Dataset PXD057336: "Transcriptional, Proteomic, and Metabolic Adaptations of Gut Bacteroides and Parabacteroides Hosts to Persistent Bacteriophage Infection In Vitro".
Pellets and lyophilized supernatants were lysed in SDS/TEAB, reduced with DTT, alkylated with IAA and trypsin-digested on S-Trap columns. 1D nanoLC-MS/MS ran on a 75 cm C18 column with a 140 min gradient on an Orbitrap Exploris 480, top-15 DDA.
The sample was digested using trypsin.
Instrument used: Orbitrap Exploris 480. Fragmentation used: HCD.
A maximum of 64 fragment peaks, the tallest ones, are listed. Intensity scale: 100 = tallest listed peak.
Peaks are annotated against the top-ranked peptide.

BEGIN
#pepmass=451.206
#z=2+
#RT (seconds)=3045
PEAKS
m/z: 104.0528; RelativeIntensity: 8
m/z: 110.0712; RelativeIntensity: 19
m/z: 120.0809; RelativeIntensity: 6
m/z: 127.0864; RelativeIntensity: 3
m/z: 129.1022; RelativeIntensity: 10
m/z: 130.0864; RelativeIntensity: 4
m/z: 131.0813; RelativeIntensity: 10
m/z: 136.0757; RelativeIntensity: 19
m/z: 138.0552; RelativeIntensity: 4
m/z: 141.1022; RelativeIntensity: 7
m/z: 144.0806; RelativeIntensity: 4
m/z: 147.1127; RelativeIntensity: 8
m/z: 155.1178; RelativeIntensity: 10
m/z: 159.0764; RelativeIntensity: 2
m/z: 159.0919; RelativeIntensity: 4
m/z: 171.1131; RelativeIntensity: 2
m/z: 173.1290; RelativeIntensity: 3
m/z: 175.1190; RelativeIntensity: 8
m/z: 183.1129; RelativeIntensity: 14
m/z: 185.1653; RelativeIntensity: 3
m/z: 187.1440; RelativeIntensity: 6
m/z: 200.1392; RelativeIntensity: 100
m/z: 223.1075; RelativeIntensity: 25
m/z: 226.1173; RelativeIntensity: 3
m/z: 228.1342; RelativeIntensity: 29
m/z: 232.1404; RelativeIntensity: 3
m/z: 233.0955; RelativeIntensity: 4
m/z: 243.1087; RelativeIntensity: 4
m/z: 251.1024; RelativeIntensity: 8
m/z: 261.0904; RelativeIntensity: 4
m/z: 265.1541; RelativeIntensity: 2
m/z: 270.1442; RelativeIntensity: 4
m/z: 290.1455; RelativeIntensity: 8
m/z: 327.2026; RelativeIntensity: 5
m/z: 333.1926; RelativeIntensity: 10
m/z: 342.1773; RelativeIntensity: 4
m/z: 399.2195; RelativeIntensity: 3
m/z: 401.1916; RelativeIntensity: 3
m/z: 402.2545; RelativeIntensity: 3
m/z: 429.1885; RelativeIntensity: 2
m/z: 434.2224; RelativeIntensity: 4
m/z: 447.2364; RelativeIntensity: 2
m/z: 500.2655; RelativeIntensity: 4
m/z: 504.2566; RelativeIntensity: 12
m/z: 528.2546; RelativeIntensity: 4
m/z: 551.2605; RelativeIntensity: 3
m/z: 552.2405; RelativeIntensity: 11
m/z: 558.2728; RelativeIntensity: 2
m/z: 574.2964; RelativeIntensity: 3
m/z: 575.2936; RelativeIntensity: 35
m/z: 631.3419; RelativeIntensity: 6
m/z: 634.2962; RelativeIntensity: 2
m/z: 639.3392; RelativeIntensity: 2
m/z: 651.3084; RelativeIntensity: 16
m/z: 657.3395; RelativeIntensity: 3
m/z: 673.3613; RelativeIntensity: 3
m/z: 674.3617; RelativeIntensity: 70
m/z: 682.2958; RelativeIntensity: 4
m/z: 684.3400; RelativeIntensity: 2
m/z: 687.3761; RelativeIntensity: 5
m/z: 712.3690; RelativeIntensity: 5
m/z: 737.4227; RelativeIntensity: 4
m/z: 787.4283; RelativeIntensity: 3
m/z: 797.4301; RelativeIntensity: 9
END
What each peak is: {"a2": 223.1075, "Imm-Y": 136.0757, "y5": 651.3084, "y4": 552.2405, "y2": 290.1455, "y1": 175.1190, "b2": 251.1024, "Imm-F": 120.0809}
Candidate: SYVFDDR
Probability correct: 95%
Modifications: none | Molecular formula: C40H56N10O14 | Matched intensity: 17% | Precursor neutral mass: 900.397 Da | Stretches of unproven order: S1-Y2, F4-D5